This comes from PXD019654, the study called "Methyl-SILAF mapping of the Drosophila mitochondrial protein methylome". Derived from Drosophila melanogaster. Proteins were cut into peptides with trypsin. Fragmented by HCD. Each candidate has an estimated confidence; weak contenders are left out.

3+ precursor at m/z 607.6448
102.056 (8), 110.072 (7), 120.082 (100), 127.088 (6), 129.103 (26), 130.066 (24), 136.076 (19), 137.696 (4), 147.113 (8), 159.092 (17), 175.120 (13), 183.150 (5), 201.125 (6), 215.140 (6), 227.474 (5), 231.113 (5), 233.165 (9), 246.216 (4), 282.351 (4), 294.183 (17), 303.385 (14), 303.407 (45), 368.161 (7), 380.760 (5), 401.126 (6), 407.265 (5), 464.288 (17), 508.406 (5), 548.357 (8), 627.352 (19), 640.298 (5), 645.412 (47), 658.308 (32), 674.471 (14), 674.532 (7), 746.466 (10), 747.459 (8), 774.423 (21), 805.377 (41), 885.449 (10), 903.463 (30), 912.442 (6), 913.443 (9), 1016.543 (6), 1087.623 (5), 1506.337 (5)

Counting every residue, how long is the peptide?
15 residues long.

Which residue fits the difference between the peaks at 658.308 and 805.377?
It works out to 147.069, which fits phenylalanine (F) (residue mass 147.068).

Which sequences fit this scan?
KPTDSEFLEFYGLFK, 99%

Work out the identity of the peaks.
147.113 y1, 294.183 y2, 407.265 y3, 464.288 y4, 627.352 y5, 774.423 y6, 903.463 y7, 1016.543 y8, 658.308 b6, 805.377 b7, 129.103 y1-H2O, 885.449 y7-H2O, 640.298 b6-H2O, 368.161 int. FYG, 102.056 imm(E), 120.082 imm(F), 136.076 imm(Y)

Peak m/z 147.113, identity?
At m/z 147.113 the ion is y1, which denotes the last residue (K), charge 1+.

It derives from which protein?
Acyl-CoA binding protein 4 (Acbp4, Q9VS20), residues 17 to 31.